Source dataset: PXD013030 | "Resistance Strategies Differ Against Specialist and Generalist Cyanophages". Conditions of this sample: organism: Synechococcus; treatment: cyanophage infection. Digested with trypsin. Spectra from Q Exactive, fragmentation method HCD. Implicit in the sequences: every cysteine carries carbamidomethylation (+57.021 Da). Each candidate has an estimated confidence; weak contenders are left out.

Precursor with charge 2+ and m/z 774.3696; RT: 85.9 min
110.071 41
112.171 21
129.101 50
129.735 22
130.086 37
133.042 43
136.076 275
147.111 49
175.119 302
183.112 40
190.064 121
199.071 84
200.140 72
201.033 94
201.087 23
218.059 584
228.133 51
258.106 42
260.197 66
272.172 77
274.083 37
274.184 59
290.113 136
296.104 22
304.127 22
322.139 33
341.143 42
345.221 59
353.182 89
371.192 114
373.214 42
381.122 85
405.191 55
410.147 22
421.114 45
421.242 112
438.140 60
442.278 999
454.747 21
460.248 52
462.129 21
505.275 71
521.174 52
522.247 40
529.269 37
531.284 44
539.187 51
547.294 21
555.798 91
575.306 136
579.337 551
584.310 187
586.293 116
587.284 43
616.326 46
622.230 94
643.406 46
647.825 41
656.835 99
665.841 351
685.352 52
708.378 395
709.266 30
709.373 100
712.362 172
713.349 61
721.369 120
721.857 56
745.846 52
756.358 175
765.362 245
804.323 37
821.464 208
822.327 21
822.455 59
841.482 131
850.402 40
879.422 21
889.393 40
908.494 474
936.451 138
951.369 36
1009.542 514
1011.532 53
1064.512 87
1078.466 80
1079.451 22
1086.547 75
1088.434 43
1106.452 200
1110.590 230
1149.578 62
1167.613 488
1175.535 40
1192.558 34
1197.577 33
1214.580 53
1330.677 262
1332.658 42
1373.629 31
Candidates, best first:
1) GCYGTTSLEHPAVR (confidence 0.65)
2) GCYGTTSIEHPAVR (confidence 0.35)
I/L variants: identical fragment masses.
Fragment matches (best match):
  110.071 imm. H
  133.042 imm. C(cam)
  136.076 imm. Y
  175.119 y1
  190.064 a2
  218.059 b2
  274.184 y2
  304.127 YGT-H2O internal
  322.139 YGT internal
  345.221 y3
  381.122 b3
  410.147 a4
  438.140 b4
  442.278 y4
  454.747 y8^2+
  505.275 y9^2+
  539.187 b5
  555.798 y10^2+
  575.306 y11-H2O^2+
  579.337 y5
  584.310 y11^2+
  622.230 b6-H2O
  656.835 y12-H2O^2+
  665.841 y12^2+
  708.378 y6
  709.266 b7-H2O
  765.362 precursor-H2O^2+
  821.464 y7
  908.494 y8
  1009.542 y9
  1078.466 a10
  1106.452 b10
  1110.590 y10
  1167.613 y11
  1330.677 y12